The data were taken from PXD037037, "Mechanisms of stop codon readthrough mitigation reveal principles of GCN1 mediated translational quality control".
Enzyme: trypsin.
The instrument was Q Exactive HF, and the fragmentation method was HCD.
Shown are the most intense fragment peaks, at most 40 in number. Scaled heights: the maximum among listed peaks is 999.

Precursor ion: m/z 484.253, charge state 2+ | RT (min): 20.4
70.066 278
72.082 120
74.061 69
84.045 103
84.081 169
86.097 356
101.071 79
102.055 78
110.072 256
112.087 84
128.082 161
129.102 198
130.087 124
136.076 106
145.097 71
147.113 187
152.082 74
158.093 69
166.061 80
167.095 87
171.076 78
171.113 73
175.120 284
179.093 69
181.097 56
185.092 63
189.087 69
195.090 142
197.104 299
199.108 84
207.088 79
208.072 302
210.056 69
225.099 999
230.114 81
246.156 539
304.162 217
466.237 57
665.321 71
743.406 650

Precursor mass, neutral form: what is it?
It is 966.491 Da, since (m/z − 1.00728) × 2 gives that value.

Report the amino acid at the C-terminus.
R, arginine.

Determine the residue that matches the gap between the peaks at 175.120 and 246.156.
Here the gap is 71.036, a match for alanine (A) with its residue mass of 71.037.

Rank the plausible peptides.
SHPTIADAR, probability 95%

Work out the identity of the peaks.
225.099  b2
743.406  y7
246.156  y2
86.097  Imm-L/I
197.104  a2
175.120  y1
70.066  Imm-P
110.072  Imm-H
304.162  b6 2+
199.108  internal PT
112.087  Imm-R-NH3
207.088  b2-H2O
171.113  internal PT-CO
74.061  Imm-T
158.093  y1-NH3
181.097  internal PT-H2O